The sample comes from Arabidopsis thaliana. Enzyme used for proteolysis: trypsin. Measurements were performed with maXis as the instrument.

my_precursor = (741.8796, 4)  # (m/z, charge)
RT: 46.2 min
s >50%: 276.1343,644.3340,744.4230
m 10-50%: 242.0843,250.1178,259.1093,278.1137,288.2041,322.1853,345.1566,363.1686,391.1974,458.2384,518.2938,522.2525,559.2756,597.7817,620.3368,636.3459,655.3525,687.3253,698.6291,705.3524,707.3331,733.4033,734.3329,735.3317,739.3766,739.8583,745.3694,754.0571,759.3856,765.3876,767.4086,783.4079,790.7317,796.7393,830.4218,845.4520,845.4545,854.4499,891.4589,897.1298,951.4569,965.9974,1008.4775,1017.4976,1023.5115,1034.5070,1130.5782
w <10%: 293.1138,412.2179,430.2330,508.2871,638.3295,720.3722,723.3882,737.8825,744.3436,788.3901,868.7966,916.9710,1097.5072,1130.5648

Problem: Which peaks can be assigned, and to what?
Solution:
288.2041  y2 +LR
518.2938  y4 +TE
655.3525  y5 +H
783.4079  y6 +Q
854.4499  y7 +A
767.4086  y14^2+
965.9974  y17^2+ +PHY
644.3340  y17^3+
1023.5115  y18^2+ +D
720.3722  y19^3+ +L
1130.5782  y20^2+ +T
754.0571  y20^3+
796.7393  y21^3+ +Q
830.4218  y22^3+ +T
897.1298  y24^3+ +SL
276.1343  b2 +FQ
363.1686  b3 +S
705.3524  b6 +LTQ
1034.5070  b9 +TLD
638.3295  y5-NH3
259.1093  b2-NH3
345.1566  b3-H2O
458.2384  b4-H2O
788.3901  b7-H2O
1017.4976  b9-NH3
430.2330  internal QSLT

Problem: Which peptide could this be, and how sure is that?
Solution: FQSLTQTLDPHYHGLASTIAQHTELR (secure)

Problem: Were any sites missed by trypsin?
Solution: No missed sites.

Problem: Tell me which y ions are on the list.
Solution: y2, y4, y5, y6, y7, y14, y17, y18, y19, y20, y21, y22 and y24.